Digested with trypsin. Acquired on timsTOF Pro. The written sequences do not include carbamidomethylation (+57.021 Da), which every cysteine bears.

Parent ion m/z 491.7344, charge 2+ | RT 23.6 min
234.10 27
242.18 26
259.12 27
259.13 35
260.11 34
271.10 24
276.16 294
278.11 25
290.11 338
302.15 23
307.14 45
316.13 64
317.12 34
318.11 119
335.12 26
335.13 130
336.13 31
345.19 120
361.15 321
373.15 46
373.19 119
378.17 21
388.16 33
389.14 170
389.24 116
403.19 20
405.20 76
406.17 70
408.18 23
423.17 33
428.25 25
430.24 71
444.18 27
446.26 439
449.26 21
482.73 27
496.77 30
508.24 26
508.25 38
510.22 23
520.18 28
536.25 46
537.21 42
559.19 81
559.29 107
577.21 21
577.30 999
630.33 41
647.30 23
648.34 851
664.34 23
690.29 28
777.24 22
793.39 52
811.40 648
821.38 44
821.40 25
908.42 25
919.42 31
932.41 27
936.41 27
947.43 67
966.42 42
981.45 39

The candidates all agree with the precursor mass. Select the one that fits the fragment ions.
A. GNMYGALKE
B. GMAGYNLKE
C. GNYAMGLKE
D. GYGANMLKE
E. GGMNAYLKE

C

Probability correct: 99%
Peak identities: 259.13 = y2-NH3+ | 260.11 = int(AMG) | 276.16 = y2+ | 278.11 = int(NY) | 307.14 = a3+ | 317.12 = b3-H2O+ | 318.11 = b3-NH3+ | 335.13 = b3+ | 373.19 = int(AMGL) | 388.16 = b4-H2O+ | 389.14 = b4-NH3+ | 389.24 = y3+ | 406.17 = b4+ | 423.17 = int(YAMG) | 428.25 = y4-H2O+ | 430.24 = int(MGLK) | 446.26 = y4+ | 482.73 = precursor-H2O++ | 520.18 = b5-NH3+ | 537.21 = b5+ | 559.29 = y5-H2O+ | 577.21 = b6-NH3+ | 577.30 = y5+ | 630.33 = y6-H2O+ | 648.34 = y6+ | 690.29 = b7-NH3+ | 793.39 = y7-H2O+ | 811.40 = y7+ | 908.42 = y8-NH3+